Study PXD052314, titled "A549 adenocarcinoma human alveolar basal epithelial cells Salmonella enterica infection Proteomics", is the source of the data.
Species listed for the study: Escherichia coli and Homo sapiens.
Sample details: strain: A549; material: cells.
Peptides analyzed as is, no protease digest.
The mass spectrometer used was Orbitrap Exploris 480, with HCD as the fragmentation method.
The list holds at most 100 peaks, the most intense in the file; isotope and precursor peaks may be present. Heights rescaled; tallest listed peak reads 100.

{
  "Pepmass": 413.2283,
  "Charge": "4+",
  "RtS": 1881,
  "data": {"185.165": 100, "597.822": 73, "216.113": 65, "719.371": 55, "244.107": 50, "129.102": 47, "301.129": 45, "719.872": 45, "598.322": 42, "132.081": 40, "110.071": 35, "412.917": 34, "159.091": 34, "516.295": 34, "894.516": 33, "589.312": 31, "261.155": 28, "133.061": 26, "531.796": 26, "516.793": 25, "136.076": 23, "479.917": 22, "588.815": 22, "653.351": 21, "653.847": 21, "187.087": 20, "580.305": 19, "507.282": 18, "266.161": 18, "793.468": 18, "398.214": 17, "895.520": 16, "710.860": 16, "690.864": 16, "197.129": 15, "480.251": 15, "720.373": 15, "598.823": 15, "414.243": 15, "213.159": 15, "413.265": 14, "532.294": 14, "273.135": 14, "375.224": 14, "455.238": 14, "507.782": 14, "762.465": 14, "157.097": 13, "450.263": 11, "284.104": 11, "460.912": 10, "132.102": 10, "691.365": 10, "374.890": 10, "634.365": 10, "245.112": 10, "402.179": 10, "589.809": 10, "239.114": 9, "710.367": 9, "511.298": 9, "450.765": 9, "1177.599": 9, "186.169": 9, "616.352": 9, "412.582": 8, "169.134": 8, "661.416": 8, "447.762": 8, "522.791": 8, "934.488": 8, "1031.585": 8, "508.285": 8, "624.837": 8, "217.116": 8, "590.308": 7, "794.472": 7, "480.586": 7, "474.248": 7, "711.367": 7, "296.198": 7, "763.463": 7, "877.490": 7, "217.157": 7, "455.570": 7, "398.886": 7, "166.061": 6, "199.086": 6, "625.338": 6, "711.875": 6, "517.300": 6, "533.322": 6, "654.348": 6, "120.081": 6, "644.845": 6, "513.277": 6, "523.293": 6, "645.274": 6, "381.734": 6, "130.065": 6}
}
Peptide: IVGWYHTGPKLHKN
How sure: 99%
PTMs: none
Formula: C78H116N22O18
Calculated mass: 1648.8838 Da
Error: +0.2 ppm
Intensity explained: 71%
Bonds covered: 10 of 13
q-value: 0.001
Protein: 26S proteasome non-ATPase regulatory subunit 7 (PSMD7, P51665)
Taxon: Homo sapiens
Observed mass: 1648.884 Da
Order not fixed by the main ion series: I1-V2, G8-K10
Peak identities: imm H 110.071 | internal-VG-CO 129.102 | y1 133.061 | imm Y 136.076 | internal-VG 157.097 | imm W 159.091 | a2 185.165 | a2 isotope 186.169 | b2 213.159 | internal-GW-CO 216.113 | internal-GW-CO isotope 217.116 | internal-HT 239.114 | internal-GW 244.107 | internal-GW isotope 245.112 | y2 261.155 | internal-HK 266.161 | internal-YH-CO 273.135 | internal-YH 301.129 | y3 398.214 | y10³⁺ 398.886 | internal-YHT 402.179 | y8²⁺ 447.762 | y11³⁺ 460.912 | y12³⁺ 479.917 | y12³⁺ isotope 480.251 | y12³⁺ 2nd isotope 480.586 | y9-H2O²⁺ 507.282 | y9-H2O²⁺ isotope 507.782 | y9-H2O²⁺ 2nd isotope 508.285 | y4 511.298 | y9²⁺ 516.295 | y9²⁺ isotope 516.793 | y10-H2O²⁺ 588.815 | y10-NH3²⁺ 589.312 | y10-NH3²⁺ isotope 589.809 | y10-NH3²⁺ 2nd isotope 590.308 | y10²⁺ 597.822 | y10²⁺ isotope 598.322 | y10²⁺ 2nd isotope 598.823 | y11²⁺ 690.864 | y11²⁺ isotope 691.365 | y12-H2O²⁺ 710.367 | y12-NH3²⁺ 710.860 | y12-NH3²⁺ isotope 711.367 | y12-NH3²⁺ 2nd isotope 711.875 | y12²⁺ 719.371 | y12²⁺ isotope 719.872 | y12²⁺ 2nd isotope 720.373 | y7 793.468 | y7 isotope 794.472 | y8-NH3 877.490 | y8 894.516 | y8 isotope 895.520 | y9 1031.585 | y10-NH3 1177.599